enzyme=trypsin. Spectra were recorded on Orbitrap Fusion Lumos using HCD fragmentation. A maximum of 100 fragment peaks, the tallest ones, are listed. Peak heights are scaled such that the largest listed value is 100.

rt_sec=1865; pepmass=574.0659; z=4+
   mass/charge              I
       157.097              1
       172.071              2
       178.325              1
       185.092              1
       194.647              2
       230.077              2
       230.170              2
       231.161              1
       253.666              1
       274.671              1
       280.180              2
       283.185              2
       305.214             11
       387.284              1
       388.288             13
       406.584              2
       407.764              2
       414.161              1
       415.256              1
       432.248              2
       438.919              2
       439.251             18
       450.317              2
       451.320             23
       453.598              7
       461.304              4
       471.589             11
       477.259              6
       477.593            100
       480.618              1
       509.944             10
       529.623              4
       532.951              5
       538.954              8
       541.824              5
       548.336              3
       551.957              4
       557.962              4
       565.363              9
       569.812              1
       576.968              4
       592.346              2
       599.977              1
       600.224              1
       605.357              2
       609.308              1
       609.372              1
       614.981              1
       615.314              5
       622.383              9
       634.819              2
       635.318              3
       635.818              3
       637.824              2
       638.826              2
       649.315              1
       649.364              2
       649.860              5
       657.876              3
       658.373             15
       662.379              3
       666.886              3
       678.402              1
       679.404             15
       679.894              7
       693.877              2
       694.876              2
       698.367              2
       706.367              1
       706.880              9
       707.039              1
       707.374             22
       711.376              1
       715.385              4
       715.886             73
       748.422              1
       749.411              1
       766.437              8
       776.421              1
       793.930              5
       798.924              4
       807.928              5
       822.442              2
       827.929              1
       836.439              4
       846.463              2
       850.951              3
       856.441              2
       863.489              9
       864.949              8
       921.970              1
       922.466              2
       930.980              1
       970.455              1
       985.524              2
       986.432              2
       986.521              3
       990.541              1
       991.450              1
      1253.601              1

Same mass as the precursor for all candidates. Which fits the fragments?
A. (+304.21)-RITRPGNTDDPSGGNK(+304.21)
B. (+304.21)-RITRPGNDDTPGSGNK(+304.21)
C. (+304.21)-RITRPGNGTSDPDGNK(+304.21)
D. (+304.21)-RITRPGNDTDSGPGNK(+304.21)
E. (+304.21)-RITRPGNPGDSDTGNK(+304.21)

A - (+304.21)-RITRPGNTDDPSGGNK(+304.21). Matched ions (b and y): 22 for A, 17 for B, 11 for C, 17 for D and 11 for E.

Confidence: near certain, 99%
Marked peaks: 477.593: b(10)^3, 715.886: b(10)^2, 451.320: y(1), 707.374: b(10)-NH3^2, 439.251: b(9)^3, 679.404: y(4), 658.373: b(9)^2, 305.214: whole tag, 509.944: b(11)^3, 622.383: y(3), 565.363: y(2), 863.489: y(6), 706.880: b(10)-H2O^2, 864.949: b(14)^2, 766.437: y(5), 538.954: b(12)^3, 649.860: b(9)-NH3^2, 807.928: b(12)^2, 541.824: b(7)-NH3^2, 798.924: b(12)-H2O^2, 836.439: b(13)^2, 557.962: b(13)^3, 576.968: b(14)^3, 548.336: y(2)-NH3, 662.379: y(4)-NH3, 432.248: y(6)^2, 283.185: y(2)^2, 856.441: b(14)-NH3^2, 922.466: b(15)^2 iso1, 846.463: y(6)-NH3, 172.071: GN internal, 407.764: b(4)-NH3^2, 605.357: y(3)-NH3, 649.364: b(9)-H2O^2, 592.346: b(8)-NH3^2, 274.671: y(2)-NH3^2, 749.411: y(5)-NH3, 614.981: b(15)^3, 569.812: p-NH3^4, 748.422: y(5)-H2O, 600.224: PGNTDD internal, 185.092: PS internal, 157.097: PS-CO internal, 921.970: b(15)^2, 231.161: b(1)^2, 827.929: b(13)-NH3^2